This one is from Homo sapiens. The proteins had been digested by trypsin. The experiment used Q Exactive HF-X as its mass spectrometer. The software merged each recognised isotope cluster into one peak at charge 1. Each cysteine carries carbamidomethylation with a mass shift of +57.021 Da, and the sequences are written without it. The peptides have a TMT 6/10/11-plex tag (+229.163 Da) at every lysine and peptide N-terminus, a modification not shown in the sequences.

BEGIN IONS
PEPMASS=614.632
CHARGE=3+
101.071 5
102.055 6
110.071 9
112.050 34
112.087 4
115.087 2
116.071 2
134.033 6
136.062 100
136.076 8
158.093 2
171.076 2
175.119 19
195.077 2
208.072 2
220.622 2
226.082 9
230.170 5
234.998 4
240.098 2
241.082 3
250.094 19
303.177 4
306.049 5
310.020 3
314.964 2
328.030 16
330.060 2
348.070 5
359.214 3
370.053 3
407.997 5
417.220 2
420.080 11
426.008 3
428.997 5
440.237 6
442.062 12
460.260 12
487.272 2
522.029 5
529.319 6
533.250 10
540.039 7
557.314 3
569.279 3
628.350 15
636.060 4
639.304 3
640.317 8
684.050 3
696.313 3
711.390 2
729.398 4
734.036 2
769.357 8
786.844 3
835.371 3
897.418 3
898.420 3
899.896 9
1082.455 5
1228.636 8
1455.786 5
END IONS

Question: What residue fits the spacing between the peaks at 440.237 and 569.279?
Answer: The spacing comes out at 129.042. That corresponds to glutamate (E), residue mass 129.043.

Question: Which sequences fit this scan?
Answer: ETPATSEQEAEHQR
How sure: 99%
Other candidates: none close

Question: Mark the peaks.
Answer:
101.071  imm Q
102.055  imm E
110.071  imm H
112.087  imm R-NH3
158.093  y1-NH3+
175.119  y1+
220.622  y3++
230.170  intact tag
303.177  y2+
359.214  b1+
440.237  y3+
460.260  b2+
529.319  a3+
557.314  b3+
569.279  y4+
628.350  b4+
640.317  y5+
711.390  b5-H2O+
729.398  b5+
769.357  y6+
897.418  y7+
898.420  y7+ isotope

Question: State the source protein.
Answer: Ras GTPase-activating-like protein IQGAP1 (IQGAP1, P46940), residues 1409 to 1422.

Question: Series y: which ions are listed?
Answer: y1, y2, y3, y4, y5, y6 and y7.

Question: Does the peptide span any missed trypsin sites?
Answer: No, none.